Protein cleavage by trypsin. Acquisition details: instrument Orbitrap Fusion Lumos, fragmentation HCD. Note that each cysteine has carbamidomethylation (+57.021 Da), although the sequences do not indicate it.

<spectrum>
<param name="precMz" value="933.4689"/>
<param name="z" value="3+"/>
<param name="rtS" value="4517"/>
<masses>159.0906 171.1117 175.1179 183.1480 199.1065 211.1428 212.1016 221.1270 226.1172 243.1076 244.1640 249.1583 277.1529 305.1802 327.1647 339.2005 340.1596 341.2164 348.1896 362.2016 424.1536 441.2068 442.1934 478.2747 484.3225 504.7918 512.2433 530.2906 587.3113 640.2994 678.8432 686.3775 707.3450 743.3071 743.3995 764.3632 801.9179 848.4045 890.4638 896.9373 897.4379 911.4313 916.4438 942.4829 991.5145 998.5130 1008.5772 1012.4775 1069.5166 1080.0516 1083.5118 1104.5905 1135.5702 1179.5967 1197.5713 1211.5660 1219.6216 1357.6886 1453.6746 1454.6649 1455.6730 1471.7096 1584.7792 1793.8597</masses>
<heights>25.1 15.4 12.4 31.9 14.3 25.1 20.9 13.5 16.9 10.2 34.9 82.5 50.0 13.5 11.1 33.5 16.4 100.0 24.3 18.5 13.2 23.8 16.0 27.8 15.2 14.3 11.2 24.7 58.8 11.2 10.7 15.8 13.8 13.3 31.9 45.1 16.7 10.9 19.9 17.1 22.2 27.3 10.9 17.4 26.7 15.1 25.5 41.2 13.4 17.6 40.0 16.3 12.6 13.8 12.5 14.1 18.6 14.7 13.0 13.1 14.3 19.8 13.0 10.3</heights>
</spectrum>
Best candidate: TPNQAQYIANILDHDITFGVGPAGTGK
Conf.: firm, 99%
Next best: nothing close
PTMs: none
Explained intensity: 48%
Backbone bonds with an ion: 19 of 26
Neutral mass: 2797.385 Da
Order not shown by the fragments: T1-P2, N3-Q4, A9-I11, P22-A23, T25-K27
Peaks accounted for:
171.1117 a2
199.1065 b2
226.1172 int(GPA)
305.1802 y3
327.1647 int(PAGT)
340.1596 int(PNQ)
341.2164 int(NIL)
348.1896 int(YIA)
362.2016 y4
441.2068 b4
512.2433 b5
530.2906 y6
587.3113 y7
640.2994 b6
678.8432 y14++
686.3775 y8
743.3995 y9
890.4638 y10
916.4438 b8
991.5145 y11
998.5130 y20++
1080.0516 y21++
1083.5118 b10-H2O
1104.5905 y12
1135.5702 y22-NH3++
1179.5967 y23++
1197.5713 b11-NH3
1219.6216 y13
1454.6649 y15-NH3
1455.6730 y15-NH3 iso1
1471.7096 y15
1584.7792 y16